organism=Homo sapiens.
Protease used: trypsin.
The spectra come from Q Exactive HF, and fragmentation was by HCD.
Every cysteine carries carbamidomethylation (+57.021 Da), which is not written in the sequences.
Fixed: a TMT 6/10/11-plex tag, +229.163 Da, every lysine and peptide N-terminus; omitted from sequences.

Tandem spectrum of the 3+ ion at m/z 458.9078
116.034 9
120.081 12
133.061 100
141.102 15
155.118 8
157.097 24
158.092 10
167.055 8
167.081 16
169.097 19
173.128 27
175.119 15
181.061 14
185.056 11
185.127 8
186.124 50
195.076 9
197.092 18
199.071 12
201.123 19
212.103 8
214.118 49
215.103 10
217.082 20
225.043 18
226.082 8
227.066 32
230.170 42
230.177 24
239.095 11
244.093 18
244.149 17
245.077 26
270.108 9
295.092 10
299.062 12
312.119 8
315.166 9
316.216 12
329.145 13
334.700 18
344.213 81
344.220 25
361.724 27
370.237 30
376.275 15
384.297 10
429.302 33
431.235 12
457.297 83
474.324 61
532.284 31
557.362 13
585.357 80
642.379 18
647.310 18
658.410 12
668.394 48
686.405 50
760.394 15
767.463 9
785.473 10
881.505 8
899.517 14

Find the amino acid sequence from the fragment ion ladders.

The precursor is at m/z 458.9078, its charge is 3+, and its neutral mass is 1373.702 Da.

b series from the N-terminal end, starting value H+ (1.007):
b1 344.213: +343.206 = N with the terminal +229.16
b2 457.297: +113.084 = L/I
b3 585.357: +128.060 = Q
b4 686.405: +101.048 = T
b5 785.473: +99.068 = V
b6 899.517: +114.044 = N
The gap from the last b ion to the whole peptide (MH+, less water) is 457.18, which corresponds to a gap, not read here

Partial sequence: NLQTVN[457.18 Da]. L is written for L/I.

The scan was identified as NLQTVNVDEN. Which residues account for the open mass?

VDEN accounts for the 457.18 gap (calc. 457.181).
Total: 1373.699 Da calculated, 1373.702 Da from the precursor.

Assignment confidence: 0.99
Peak identities: 116.034 = y1-NH3; 133.061 = y1; 173.128 = int. TV-CO; 186.124 = int. VN-CO; 201.123 = int. TV; 214.118 = int. VN; 215.103 = int. VD; 230.170 = cleaved tag; 244.093 = y2-H2O; 245.077 = y2-NH3; 315.166 = int. TVN; 316.216 = a1; 329.145 = int. NVD; 344.213 = b1; 429.302 = a2; 457.297 = b2; 557.362 = a3; 585.357 = b3; 658.410 = a4; 668.394 = b4-H2O; 686.405 = b4; 767.463 = b5-H2O; 785.473 = b5; 881.505 = b6-H2O; 899.517 = b6